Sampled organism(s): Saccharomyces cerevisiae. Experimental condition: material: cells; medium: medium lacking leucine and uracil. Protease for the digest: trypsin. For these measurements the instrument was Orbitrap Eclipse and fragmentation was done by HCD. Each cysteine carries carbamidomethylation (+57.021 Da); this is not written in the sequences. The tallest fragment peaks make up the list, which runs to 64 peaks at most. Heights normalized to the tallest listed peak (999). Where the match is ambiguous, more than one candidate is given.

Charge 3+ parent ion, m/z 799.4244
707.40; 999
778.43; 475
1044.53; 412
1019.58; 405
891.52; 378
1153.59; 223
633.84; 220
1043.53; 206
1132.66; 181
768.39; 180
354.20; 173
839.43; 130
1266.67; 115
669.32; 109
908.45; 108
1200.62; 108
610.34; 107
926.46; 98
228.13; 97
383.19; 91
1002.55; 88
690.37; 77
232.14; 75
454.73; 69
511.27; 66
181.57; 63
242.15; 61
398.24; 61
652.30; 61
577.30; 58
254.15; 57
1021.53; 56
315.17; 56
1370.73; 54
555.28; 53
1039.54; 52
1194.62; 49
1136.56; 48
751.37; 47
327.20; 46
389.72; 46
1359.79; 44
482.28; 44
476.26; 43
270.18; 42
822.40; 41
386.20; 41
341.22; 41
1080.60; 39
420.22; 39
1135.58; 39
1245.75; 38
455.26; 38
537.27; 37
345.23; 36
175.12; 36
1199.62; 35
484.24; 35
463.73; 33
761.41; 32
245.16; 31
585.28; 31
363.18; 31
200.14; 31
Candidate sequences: {"HSSRVTRSIELSNISTTNHTR": 0.30, "GVLFWDK[Acetyl]K[Acetyl]SGNPLLM[Oxidation]LQGHR": 0.15}
Another sequence also explains some of the peaks.
Peaks accounted for under the best match: y1 (175.12), b10^2 (577.30), b11^2 (633.84), b17-H2O^2 (926.46), b10-H2O (1135.58), b10-NH3 (1136.56), b10 (1153.59), b11 (1266.67)